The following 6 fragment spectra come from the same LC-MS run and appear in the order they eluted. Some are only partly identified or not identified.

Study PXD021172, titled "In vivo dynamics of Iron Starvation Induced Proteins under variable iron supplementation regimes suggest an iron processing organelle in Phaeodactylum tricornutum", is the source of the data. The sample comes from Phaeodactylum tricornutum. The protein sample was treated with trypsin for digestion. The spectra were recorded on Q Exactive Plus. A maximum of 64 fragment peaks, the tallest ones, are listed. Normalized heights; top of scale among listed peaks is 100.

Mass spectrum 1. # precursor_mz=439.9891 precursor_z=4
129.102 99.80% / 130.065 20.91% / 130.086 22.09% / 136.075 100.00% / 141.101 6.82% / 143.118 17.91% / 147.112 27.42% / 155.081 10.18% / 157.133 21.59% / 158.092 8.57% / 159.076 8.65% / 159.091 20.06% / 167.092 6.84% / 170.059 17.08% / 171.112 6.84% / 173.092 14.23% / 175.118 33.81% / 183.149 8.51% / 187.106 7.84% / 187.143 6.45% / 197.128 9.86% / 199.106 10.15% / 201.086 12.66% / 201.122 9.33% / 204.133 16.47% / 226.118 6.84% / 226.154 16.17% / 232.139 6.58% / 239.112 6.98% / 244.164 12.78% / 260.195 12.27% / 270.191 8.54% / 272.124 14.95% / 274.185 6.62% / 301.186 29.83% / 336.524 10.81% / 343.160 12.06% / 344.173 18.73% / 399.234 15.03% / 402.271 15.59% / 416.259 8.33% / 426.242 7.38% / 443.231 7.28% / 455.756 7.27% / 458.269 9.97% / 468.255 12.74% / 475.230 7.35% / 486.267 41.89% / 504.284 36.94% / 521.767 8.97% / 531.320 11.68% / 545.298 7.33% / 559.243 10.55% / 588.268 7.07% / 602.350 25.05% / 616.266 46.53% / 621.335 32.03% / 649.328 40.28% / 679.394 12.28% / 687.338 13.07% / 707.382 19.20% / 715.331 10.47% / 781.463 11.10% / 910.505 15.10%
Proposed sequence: RLESYTPE[Carbamidomethyl]NRPLPK
Estimated probability: 0.40
Ions assigned:
129.102 99.80% = y1-H2O / 130.065 20.91% = ? / 130.086 22.09% = y1-NH3 / 136.075 100.00% = imm. Y / 141.101 6.82% = ? / 143.118 17.91% = ? / 147.112 27.42% = y1 / 155.081 10.18% = ? / 157.133 21.59% = ? / 158.092 8.57% = ? / 159.076 8.65% = ? / 159.091 20.06% = ? / 167.092 6.84% = ? / 170.059 17.08% = ? / 171.112 6.84% = ? / 173.092 14.23% = ? / 175.118 33.81% = ? / 183.149 8.51% = ? / 187.106 7.84% = ? / 187.143 6.45% = ? / 197.128 9.86% = ? / 199.106 10.15% = ? / 201.086 12.66% = ? / 201.122 9.33% = ? / 204.133 16.47% = ? / 226.118 6.84% = ? / 226.154 16.17% = y2-H2O / 232.139 6.58% = ? / 239.112 6.98% = ? / 244.164 12.78% = y2 / 260.195 12.27% = ? / 270.191 8.54% = b2 / 272.124 14.95% = ? / 274.185 6.62% = ? / 301.186 29.83% = ? / 336.524 10.81% = y8 3+ / 343.160 12.06% = ? / 344.173 18.73% = ? / 399.234 15.03% = b3 / 402.271 15.59% = ? / 416.259 8.33% = ? / 426.242 7.38% = ? / 443.231 7.28% = ? / 455.756 7.27% = y7 2+ / 458.269 9.97% = a4 / 468.255 12.74% = b4-H2O / 475.230 7.35% = ? / 486.267 41.89% = b4 / 504.284 36.94% = y8 2+ / 521.767 8.97% = ? / 531.320 11.68% = ? / 545.298 7.33% = ? / 559.243 10.55% = ? / 588.268 7.07% = ? / 602.350 25.05% = ? / 616.266 46.53% = ? / 621.335 32.03% = a5 / 649.328 40.28% = b5 / 679.394 12.28% = ? / 687.338 13.07% = ? / 707.382 19.20% = ? / 715.331 10.47% = ? / 781.463 11.10% = ? / 910.505 15.10% = y7

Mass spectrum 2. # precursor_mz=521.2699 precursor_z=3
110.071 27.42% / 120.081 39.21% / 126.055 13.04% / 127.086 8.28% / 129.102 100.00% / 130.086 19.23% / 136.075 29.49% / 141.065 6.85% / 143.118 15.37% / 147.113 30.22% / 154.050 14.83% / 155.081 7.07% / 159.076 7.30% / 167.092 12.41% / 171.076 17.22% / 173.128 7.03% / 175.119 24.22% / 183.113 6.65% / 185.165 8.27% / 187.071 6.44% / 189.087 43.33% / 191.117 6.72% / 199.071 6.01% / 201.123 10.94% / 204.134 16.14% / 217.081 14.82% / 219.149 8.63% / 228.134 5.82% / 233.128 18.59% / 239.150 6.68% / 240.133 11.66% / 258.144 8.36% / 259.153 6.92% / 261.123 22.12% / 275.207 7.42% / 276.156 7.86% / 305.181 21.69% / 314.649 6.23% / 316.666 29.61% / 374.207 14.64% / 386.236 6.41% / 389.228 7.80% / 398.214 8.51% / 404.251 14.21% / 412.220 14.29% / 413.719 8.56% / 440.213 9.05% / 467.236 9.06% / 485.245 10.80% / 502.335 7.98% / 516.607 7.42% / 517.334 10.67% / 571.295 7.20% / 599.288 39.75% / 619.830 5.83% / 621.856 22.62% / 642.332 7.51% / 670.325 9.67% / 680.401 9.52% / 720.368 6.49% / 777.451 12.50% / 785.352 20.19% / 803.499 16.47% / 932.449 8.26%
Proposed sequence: [Carbamidomethyl]-RPSSNADPYIVTGK
Estimated probability: 0.70
Ions assigned:
110.071 27.42% = ? / 120.081 39.21% = ? / 126.055 13.04% = ? / 127.086 8.28% = ? / 129.102 100.00% = y1-H2O / 130.086 19.23% = y1-NH3 / 136.075 29.49% = imm. Y / 141.065 6.85% = ? / 143.118 15.37% = ? / 147.113 30.22% = y1 / 154.050 14.83% = ? / 155.081 7.07% = ? / 159.076 7.30% = ? / 167.092 12.41% = ? / 171.076 17.22% = ? / 173.128 7.03% = ? / 175.119 24.22% = ? / 183.113 6.65% = ? / 185.165 8.27% = ? / 187.071 6.44% = ? / 189.087 43.33% = ? / 191.117 6.72% = ? / 199.071 6.01% = ? / 201.123 10.94% = ? / 204.134 16.14% = y2 / 217.081 14.82% = ? / 219.149 8.63% = ? / 228.134 5.82% = ? / 233.128 18.59% = ? / 239.150 6.68% = ? / 240.133 11.66% = int VTG-H2O / 258.144 8.36% = int VTG / 259.153 6.92% = ? / 261.123 22.12% = ? / 275.207 7.42% = ? / 276.156 7.86% = ? / 305.181 21.69% = y3 / 314.649 6.23% = ? / 316.666 29.61% = ? / 374.207 14.64% = int PYI / 386.236 6.41% = y4-H2O / 389.228 7.80% = y7 2+ / 398.214 8.51% = b3 / 404.251 14.21% = y4 / 412.220 14.29% = ? / 413.719 8.56% = ? / 440.213 9.05% = ? / 467.236 9.06% = b4-H2O / 485.245 10.80% = b4 / 502.335 7.98% = ? / 516.607 7.42% = ? / 517.334 10.67% = y5 / 571.295 7.20% = a5 / 599.288 39.75% = b5 / 619.830 5.83% = ? / 621.856 22.62% = ? / 642.332 7.51% = a6 / 670.325 9.67% = b6 / 680.401 9.52% = y6 / 720.368 6.49% = ? / 777.451 12.50% = y7 / 785.352 20.19% = b7 / 803.499 16.47% = ? / 932.449 8.26% = ?

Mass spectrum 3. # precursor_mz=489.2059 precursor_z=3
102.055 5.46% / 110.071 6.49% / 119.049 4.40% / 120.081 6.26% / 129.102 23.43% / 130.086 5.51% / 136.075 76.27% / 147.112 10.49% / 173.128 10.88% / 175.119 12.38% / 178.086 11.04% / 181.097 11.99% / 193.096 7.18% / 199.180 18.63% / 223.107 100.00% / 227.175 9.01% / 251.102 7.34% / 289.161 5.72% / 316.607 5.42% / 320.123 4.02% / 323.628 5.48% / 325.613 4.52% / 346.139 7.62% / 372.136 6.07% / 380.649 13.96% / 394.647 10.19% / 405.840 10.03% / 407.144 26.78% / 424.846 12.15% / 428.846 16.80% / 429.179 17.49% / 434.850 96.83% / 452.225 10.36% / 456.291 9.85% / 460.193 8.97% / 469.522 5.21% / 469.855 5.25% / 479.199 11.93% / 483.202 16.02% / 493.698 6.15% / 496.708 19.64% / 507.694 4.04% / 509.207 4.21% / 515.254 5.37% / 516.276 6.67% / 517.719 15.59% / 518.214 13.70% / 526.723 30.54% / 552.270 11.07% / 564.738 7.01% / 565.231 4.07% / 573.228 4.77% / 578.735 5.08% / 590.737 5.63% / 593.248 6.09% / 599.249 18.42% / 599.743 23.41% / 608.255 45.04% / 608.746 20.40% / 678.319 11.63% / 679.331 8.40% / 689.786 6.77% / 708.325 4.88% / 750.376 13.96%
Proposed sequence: none found

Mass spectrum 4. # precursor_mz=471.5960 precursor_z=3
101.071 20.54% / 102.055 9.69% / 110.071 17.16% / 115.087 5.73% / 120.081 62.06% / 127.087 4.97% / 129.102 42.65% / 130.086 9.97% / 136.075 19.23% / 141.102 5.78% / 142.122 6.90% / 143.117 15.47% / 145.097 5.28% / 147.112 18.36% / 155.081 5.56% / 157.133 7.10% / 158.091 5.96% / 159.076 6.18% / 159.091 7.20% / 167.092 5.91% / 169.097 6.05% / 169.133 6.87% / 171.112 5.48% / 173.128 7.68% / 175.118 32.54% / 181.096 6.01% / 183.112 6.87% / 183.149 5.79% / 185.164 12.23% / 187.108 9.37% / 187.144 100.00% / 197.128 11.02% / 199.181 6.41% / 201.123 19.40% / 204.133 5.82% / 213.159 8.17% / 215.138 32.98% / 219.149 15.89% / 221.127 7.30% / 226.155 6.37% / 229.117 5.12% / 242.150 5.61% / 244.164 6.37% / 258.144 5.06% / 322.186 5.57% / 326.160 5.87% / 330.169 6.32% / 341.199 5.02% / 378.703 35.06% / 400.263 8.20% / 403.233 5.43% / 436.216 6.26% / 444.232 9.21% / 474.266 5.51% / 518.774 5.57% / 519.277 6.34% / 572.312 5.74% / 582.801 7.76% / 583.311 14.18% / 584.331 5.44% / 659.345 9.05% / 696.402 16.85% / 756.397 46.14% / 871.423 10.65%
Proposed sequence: TLLTLDPSD[Carbamidomethyl]PKR
Estimated probability: 0.75
Ions assigned:
101.071 20.54% = ? / 102.055 9.69% = ? / 110.071 17.16% = ? / 115.087 5.73% = ? / 120.081 62.06% = ? / 127.087 4.97% = ? / 129.102 42.65% = ? / 130.086 9.97% = ? / 136.075 19.23% = ? / 141.102 5.78% = ? / 142.122 6.90% = ? / 143.117 15.47% = ? / 145.097 5.28% = ? / 147.112 18.36% = ? / 155.081 5.56% = ? / 157.133 7.10% = ? / 158.091 5.96% = y1-NH3 / 159.076 6.18% = ? / 159.091 7.20% = ? / 167.092 5.91% = ? / 169.097 6.05% = ? / 169.133 6.87% = ? / 171.112 5.48% = ? / 173.128 7.68% = ? / 175.118 32.54% = y1 / 181.096 6.01% = ? / 183.112 6.87% = ? / 183.149 5.79% = ? / 185.164 12.23% = ? / 187.108 9.37% = ? / 187.144 100.00% = a2 / 197.128 11.02% = b2-H2O / 199.181 6.41% = ? / 201.123 19.40% = ? / 204.133 5.82% = ? / 213.159 8.17% = ? / 215.138 32.98% = b2 / 219.149 15.89% = ? / 221.127 7.30% = ? / 226.155 6.37% = ? / 229.117 5.12% = ? / 242.150 5.61% = ? / 244.164 6.37% = ? / 258.144 5.06% = ? / 322.186 5.57% = ? / 326.160 5.87% = ? / 330.169 6.32% = ? / 341.199 5.02% = ? / 378.703 35.06% = y6 2+ / 400.263 8.20% = y3 / 403.233 5.43% = ? / 436.216 6.26% = y7 2+ / 444.232 9.21% = ? / 474.266 5.51% = ? / 518.774 5.57% = ? / 519.277 6.34% = ? / 572.312 5.74% = y4 / 582.801 7.76% = ? / 583.311 14.18% = ? / 584.331 5.44% = ? / 659.345 9.05% = y5 / 696.402 16.85% = ? / 756.397 46.14% = y6 / 871.423 10.65% = y7

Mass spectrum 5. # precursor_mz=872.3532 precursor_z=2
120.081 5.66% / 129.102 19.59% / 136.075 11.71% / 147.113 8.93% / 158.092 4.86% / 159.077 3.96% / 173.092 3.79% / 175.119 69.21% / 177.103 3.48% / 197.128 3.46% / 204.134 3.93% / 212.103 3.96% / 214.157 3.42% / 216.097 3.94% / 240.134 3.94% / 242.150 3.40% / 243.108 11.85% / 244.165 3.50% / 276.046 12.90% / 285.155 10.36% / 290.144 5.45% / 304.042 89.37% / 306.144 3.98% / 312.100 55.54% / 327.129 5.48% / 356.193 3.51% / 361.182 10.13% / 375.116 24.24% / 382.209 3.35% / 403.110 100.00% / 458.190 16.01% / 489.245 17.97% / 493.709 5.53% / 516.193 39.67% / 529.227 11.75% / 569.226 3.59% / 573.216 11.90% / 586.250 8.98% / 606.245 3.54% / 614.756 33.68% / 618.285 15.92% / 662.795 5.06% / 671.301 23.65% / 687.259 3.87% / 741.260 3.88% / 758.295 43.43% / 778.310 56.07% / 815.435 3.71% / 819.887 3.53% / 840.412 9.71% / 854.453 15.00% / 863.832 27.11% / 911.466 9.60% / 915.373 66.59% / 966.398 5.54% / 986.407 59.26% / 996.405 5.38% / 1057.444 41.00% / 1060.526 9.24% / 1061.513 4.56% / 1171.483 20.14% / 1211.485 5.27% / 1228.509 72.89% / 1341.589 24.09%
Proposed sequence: C[Pyro-carbamidomethyl]C[Carbamidomethyl]VLGNAAHC[Carbamidomethyl]EQADR
Estimated probability: 0.90
PTMs: cyclised carbamidomethylation on C1, carbamidomethylation on C2 and carbamidomethylation on C10 | Precursor error: -0.3 ppm | Order not fixed by the main ion series: C1-C2
Ions assigned:
120.081 5.66% = ? / 129.102 19.59% = ? / 136.075 11.71% = ? / 147.113 8.93% = ? / 158.092 4.86% = y1-NH3 / 159.077 3.96% = ? / 173.092 3.79% = ? / 175.119 69.21% = y1 / 177.103 3.48% = ? / 197.128 3.46% = ? / 204.134 3.93% = ? / 212.103 3.96% = ? / 214.157 3.42% = ? / 216.097 3.94% = ? / 240.134 3.94% = ? / 242.150 3.40% = ? / 243.108 11.85% = int GNA / 244.165 3.50% = ? / 276.046 12.90% = a2 / 285.155 10.36% = int LGN / 290.144 5.45% = y2 / 304.042 89.37% = b2 / 306.144 3.98% = ? / 312.100 55.54% = ? / 327.129 5.48% = ? / 356.193 3.51% = int LGNA / 361.182 10.13% = y3 / 375.116 24.24% = a3 / 382.209 3.35% = ? / 403.110 100.00% = b3 / 458.190 16.01% = y7 2+ / 489.245 17.97% = y4 / 493.709 5.53% = y8 2+ / 516.193 39.67% = b4 / 529.227 11.75% = y9 2+ / 569.226 3.59% = ? / 573.216 11.90% = b5 / 586.250 8.98% = y10 2+ / 606.245 3.54% = y11-NH3 2+ / 614.756 33.68% = y11 2+ / 618.285 15.92% = y5 / 662.795 5.06% = y12-NH3 2+ / 671.301 23.65% = y12 2+ / 687.259 3.87% = b6 / 741.260 3.88% = b7-NH3 / 758.295 43.43% = b7 / 778.310 56.07% = y6 / 815.435 3.71% = ? / 819.887 3.53% = ? / 840.412 9.71% = ? / 854.453 15.00% = ? / 863.832 27.11% = prec-NH3 2+ / 911.466 9.60% = ? / 915.373 66.59% = y7 / 966.398 5.54% = b9 / 986.407 59.26% = y8 / 996.405 5.38% = ? / 1057.444 41.00% = y9 / 1060.526 9.24% = ? / 1061.513 4.56% = ? / 1171.483 20.14% = y10 / 1211.485 5.27% = y11-NH3 / 1228.509 72.89% = y11 / 1341.589 24.09% = y12

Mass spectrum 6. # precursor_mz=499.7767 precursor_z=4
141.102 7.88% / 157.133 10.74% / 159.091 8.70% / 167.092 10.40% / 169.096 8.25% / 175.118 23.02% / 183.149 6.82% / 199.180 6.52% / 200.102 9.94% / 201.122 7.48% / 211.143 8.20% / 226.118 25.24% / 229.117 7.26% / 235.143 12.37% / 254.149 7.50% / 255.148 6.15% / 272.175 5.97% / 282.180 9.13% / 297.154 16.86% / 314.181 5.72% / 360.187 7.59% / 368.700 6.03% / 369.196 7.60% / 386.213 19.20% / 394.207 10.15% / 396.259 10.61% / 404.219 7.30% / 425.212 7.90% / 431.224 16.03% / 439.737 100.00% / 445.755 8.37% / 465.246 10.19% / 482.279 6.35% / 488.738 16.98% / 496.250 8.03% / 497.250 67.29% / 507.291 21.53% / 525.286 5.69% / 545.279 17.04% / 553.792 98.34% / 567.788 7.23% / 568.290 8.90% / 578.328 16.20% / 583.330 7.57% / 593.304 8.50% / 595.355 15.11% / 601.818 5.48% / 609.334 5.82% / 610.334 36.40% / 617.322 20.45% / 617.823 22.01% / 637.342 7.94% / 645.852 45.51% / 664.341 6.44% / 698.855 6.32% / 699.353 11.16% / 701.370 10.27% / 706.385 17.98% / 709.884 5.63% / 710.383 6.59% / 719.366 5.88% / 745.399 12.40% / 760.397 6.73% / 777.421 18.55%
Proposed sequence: LPAPQAQAIIDAAH[Carbamidomethyl]RPNR
Estimated probability: 0.70
Ions assigned:
141.102 7.88% = int PA-CO / 157.133 10.74% = ? / 159.091 8.70% = ? / 167.092 10.40% = ? / 169.096 8.25% = int PA / 175.118 23.02% = y1 / 183.149 6.82% = a2 / 199.180 6.52% = ? / 200.102 9.94% = int QA / 201.122 7.48% = int ID-CO / 211.143 8.20% = b2 / 226.118 25.24% = int PQ / 229.117 7.26% = int ID / 235.143 12.37% = ? / 254.149 7.50% = ? / 255.148 6.15% = ? / 272.175 5.97% = ? / 282.180 9.13% = b3 / 297.154 16.86% = int APQ / 314.181 5.72% = ? / 360.187 7.59% = y5-NH3 2+ / 368.700 6.03% = y5 2+ / 369.196 7.60% = ? / 386.213 19.20% = y3 / 394.207 10.15% = int PAPQ / 396.259 10.61% = ? / 404.219 7.30% = y6 2+ / 425.212 7.90% = int PQAQ / 431.224 16.03% = y7-NH3 2+ / 439.737 100.00% = y7 2+ / 445.755 8.37% = ? / 465.246 10.19% = int PAPQA / 482.279 6.35% = ? / 488.738 16.98% = y8-NH3 2+ / 496.250 8.03% = int PQAQA / 497.250 67.29% = y8 2+ / 507.291 21.53% = b5 / 525.286 5.69% = y4-NH3 / 545.279 17.04% = y9-NH3 2+ / 553.792 98.34% = y9 2+ / 567.788 7.23% = ? / 568.290 8.90% = ? / 578.328 16.20% = b6 / 583.330 7.57% = ? / 593.304 8.50% = int PAPQAQ / 595.355 15.11% = ? / 601.818 5.48% = y10-NH3 2+ / 609.334 5.82% = int PQAQAI / 610.334 36.40% = y10 2+ / 617.322 20.45% = ? / 617.823 22.01% = ? / 637.342 7.94% = y11-NH3 2+ / 645.852 45.51% = y11 2+ / 664.341 6.44% = ? / 698.855 6.32% = ? / 699.353 11.16% = ? / 701.370 10.27% = y12-NH3 2+ / 706.385 17.98% = b7 / 709.884 5.63% = y12 2+ / 710.383 6.59% = y12 2+ iso1 / 719.366 5.88% = y5-NH3 / 745.399 12.40% = y13 2+ / 760.397 6.73% = b8-NH3 / 777.421 18.55% = b8